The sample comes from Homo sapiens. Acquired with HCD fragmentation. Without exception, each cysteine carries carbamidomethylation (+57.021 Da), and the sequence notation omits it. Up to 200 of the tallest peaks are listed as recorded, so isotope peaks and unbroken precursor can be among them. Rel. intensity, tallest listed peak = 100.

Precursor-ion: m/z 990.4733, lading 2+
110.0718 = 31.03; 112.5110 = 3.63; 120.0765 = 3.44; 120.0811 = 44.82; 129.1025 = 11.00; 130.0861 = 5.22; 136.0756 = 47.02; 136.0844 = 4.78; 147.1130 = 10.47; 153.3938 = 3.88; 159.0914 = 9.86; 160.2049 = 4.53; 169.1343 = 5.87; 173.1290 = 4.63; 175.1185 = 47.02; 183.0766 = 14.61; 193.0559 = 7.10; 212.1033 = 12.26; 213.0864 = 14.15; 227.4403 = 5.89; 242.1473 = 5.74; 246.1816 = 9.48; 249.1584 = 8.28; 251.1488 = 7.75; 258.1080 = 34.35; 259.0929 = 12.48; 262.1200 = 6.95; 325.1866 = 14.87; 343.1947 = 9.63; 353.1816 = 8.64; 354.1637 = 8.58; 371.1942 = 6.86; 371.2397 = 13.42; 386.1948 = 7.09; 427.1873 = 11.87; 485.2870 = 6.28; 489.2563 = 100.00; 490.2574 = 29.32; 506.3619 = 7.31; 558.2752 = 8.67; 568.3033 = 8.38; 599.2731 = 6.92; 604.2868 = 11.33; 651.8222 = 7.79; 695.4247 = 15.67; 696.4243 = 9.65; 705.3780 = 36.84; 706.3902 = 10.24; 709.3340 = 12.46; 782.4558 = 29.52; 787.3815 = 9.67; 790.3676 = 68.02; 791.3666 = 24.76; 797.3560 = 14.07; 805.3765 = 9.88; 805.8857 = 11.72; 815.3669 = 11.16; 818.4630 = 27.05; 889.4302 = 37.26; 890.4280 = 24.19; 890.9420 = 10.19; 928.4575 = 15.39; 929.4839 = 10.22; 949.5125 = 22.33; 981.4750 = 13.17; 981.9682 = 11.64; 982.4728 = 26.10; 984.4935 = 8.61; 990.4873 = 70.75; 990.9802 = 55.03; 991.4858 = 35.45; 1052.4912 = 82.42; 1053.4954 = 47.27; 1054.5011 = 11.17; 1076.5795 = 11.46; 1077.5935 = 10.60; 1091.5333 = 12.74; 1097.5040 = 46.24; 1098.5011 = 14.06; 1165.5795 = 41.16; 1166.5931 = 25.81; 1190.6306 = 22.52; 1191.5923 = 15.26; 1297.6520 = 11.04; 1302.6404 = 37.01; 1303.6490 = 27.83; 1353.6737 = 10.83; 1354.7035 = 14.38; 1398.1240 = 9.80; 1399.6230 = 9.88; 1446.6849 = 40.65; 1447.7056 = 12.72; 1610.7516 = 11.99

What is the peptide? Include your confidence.
1. EAGLYGSHLYVWDWQR (high)

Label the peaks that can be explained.
imm H at 110.07, imm Y at 136.08, imm W at 159.09, y1 at 175.12, b2-H2O at 183.08, int(AGL) at 242.15, int(HL) at 251.15, b3 at 258.11, a4 at 343.19, b4-H2O at 353.18, b4 at 371.19, y3 at 489.26, y3 iso1 at 490.26, y4 at 604.29, y9 2+ at 651.82, y5 at 790.37, y5 iso1 at 791.37, b8-H2O at 797.36, y12 2+ at 805.38, b8 at 815.37, y6 at 889.43, y6 iso1 at 890.43, b9 at 928.46, prec-H2O 2+ at 981.48, prec-H2O 2+ iso1 at 981.97, prec-H2O 2+ iso2 at 982.47, y7 at 1052.49, y7 iso1 at 1053.50, y7 iso2 at 1054.50, b10 at 1091.53, y8 at 1165.58, y8 iso1 at 1166.59, y9 at 1302.64, y9 iso1 at 1303.65, y11 at 1446.68

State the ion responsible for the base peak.
The signal at m/z 489.2563 corresponds to y3, namely the last 3 residues (WQR), charge 1+.

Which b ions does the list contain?
b3, b4, b8, b9 and b10.

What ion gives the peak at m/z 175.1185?
Peak m/z 175.1185 -> y1: the last residue (R), charge 1+.